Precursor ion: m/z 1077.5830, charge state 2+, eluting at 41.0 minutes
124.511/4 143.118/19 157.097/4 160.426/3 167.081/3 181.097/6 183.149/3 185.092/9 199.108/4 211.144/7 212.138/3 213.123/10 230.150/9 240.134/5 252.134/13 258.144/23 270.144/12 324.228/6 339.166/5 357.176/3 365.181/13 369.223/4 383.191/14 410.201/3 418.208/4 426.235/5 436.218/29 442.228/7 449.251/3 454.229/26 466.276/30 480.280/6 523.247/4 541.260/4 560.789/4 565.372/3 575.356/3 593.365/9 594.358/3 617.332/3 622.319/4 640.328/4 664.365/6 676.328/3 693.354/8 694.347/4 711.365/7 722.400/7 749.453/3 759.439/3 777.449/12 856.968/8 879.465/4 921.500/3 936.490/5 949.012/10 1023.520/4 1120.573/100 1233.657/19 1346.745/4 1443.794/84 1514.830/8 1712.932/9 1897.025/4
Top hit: (cam)-LSPSPTAPILPSGPSTQPPPR
Chance of being right: 70%
Other possibilities: none close
Labelled peaks:
124.511/4[unassigned] 143.118/19[a1] 157.097/4[internal-SP-CO] 160.426/3[unassigned] 167.081/3[internal-SP-H2O] 181.097/6[internal-PT-H2O] 183.149/3[internal-PI-CO] 185.092/9[internal-SP] 199.108/4[internal-PT] 211.144/7[internal-PI] 212.138/3[unassigned] 213.123/10[unassigned] 230.150/9[a2] 240.134/5[b2-H2O] 252.134/13[internal-PTA-H2O] 258.144/23[b2] 270.144/12[internal-PTA] 324.228/6[internal-PIL] 339.166/5[internal-PSGP] 357.176/3[internal-SPTA] 365.181/13[unassigned] 369.223/4[y3] 383.191/14[internal-PSPT] 410.201/3[unassigned] 418.208/4[unassigned] 426.235/5[unassigned] 436.218/29[unassigned] 442.228/7[b4] 449.251/3[y4-NH3] 454.229/26[internal-PSPTA] 466.276/30[y4] 480.280/6[internal-PTAPI] 523.247/4[unassigned] 541.260/4[unassigned] 560.789/4[y11++] 565.372/3[unassigned] 575.356/3[unassigned] 593.365/9[internal-PTAPIL] 594.358/3[unassigned] 617.332/3[y12++] 622.319/4[b6-H2O] 640.328/4[b6] 664.365/6[unassigned] 676.328/3[unassigned] 693.354/8[b7-H2O] 694.347/4[unassigned] 711.365/7[b7] 722.400/7[y14++] 749.453/3[unassigned] 759.439/3[unassigned] 777.449/12[unassigned] 856.968/8[y17++] 879.465/4[y8] 921.500/3[b9] 936.490/5[y9] 949.012/10[y19++] 1023.520/4[y10] 1120.573/100[y11] 1233.657/19[y12] 1346.745/4[y13] 1443.794/84[y14] 1514.830/8[y15] 1712.932/9[y17] 1897.025/4[y19]

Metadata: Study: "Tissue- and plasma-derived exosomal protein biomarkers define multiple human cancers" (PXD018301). Species listed for the study: Homo sapiens and Mus musculus. Sample conditions: strain: 4T1 (breast cancer cell line); material: exosomes from cell culture supernatant; extract: sequential ultracentrifugation, tryptic digest. Enzymatic digestion was performed using trypsin. Peptide fragmentation: HCD.